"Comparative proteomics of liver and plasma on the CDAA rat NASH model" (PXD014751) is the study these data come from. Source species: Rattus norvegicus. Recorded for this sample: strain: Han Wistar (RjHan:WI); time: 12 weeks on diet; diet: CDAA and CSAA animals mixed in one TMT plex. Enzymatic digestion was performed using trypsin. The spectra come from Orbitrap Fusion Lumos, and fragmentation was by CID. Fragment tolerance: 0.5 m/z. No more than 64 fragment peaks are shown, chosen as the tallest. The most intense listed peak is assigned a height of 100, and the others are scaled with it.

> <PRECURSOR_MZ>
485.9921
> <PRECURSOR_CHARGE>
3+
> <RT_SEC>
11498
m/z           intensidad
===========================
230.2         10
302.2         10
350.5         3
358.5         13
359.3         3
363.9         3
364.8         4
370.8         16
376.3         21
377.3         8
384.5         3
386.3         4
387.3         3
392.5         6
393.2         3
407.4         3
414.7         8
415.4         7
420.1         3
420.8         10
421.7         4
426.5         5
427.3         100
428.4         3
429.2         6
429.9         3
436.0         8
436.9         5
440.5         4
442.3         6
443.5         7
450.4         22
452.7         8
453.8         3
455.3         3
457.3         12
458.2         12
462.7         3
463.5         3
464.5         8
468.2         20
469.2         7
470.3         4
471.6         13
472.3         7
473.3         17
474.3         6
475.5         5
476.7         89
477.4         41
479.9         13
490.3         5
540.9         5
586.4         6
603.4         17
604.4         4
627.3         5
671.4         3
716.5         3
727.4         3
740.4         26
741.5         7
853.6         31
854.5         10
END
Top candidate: (tmt)-GLGGLILINK(tmt)
Probability: 0.99
Other candidates: none
Molecular formula: C62[13C]8H124N14[15N]2O16; Error: -3.1 ppm; Cleavages seen: 7 of 9; Neutral mass: 1454.954 Da
Fragment matches:
  302.2 y3^2
  370.8 b6^2
  376.3 y1
  377.3 y1 13C
  415.4 y5^2
  427.3 b7^2
  457.3 b3
  471.6 y6^2
  473.3 y2-NH3
  474.3 y2-NH3 13C
  479.9 precursor-H2O^3
  490.3 y2
  540.9 b9^2
  603.4 y3
  604.4 y3 13C
  627.3 b5
  716.5 y4
  740.4 b6
  741.5 b6 13C
  853.6 b7
  854.5 b7 13C